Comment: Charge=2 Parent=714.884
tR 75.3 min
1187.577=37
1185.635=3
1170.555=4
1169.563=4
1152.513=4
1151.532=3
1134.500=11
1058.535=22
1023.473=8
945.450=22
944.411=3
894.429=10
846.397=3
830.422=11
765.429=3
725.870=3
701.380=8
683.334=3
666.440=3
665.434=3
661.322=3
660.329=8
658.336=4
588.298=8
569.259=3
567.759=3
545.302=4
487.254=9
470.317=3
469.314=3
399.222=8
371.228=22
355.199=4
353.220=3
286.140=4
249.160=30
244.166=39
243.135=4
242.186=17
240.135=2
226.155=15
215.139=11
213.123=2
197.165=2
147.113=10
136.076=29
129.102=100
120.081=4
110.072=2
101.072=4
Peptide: LKELDELTNEPK
ID confidence: 0.99
Formula: C62H105N15O23
Bonds covered: 10 of 11
From protein: S-adenosyl-L-methionine-dependent tRNA 4-demethylwyosine synthase (TYW1, Q08960)
Residues: 227-238
Taxon: Saccharomyces cerevisiae
Neutral mass: 1427.753 Da
Residues whose order the peaks leave open: N9-E10
Peak labels: y1-H2O = 129.102, y1 = 147.113, int LT = 215.139, y2-H2O = 226.155, b2 = 242.186, int EL = 243.135, y2 = 244.166, b3-H2O = 353.220, y3-H2O = 355.199, b3 = 371.228, y4 = 487.254, y5 = 588.298, y11++ = 658.336, y6 = 701.380, y7 = 830.422, y8 = 945.450, y9 = 1058.535, y10-H2O = 1169.563, y10-NH3 = 1170.555, y10 = 1187.577

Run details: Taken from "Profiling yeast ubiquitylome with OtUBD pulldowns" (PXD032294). The sample was sourced from Saccharomyces cerevisiae. Experimental condition: material: whole cell lysate, affinity pulldown eluate; medium: YPD; time: mid-exponential phase. For digestion, trypsin was used. The data come from Q Exactive.